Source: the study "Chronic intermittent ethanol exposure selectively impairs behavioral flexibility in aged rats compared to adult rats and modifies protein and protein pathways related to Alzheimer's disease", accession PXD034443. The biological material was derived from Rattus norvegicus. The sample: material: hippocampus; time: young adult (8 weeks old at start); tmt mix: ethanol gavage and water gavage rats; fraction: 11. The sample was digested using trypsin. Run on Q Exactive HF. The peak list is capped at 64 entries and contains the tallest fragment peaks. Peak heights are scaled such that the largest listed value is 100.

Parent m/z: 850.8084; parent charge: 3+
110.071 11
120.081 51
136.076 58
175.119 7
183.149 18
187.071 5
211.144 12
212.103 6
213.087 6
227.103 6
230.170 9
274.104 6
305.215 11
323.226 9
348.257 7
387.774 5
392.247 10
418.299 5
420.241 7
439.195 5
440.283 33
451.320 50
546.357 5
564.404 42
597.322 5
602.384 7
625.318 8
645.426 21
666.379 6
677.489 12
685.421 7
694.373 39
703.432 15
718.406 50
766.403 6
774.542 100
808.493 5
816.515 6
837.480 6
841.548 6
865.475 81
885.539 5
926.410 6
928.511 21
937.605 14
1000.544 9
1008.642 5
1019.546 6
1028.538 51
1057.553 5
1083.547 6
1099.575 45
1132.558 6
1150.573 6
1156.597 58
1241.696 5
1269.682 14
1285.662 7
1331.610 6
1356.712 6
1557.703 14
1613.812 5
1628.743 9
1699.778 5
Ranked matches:
  (tmtpro)-DLGQFYAGLSGEAYPIIK(tmtpro) 0.99
Chemical formula: C107[13C]14H186N22[15N]4O33
Theoretical neutral mass: 2549.4027 Da
Bonds covered: 14 of 17
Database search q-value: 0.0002
Protein's organism: Rattus norvegicus
Observed mass: 2549.403 Da
Peak labels:
120.081  F immonium
136.076  Y immonium
183.149  PI-CO internal
187.071  GE internal
211.144  PI internal
274.104  SGE internal
305.215  whole tag
387.774  y4(2+)
392.247  a1
420.241  b1
439.195  QFY internal
451.320  y1
564.404  y2
677.489  y3
718.406  b4
774.542  y4
837.480  a5
865.475  b5
937.605  y5
1000.544  y16-H2O(2+)
1008.642  y6
1028.538  b6
1099.575  b7
1156.597  b8
1269.682  b9
1356.712  b10
1613.812  b13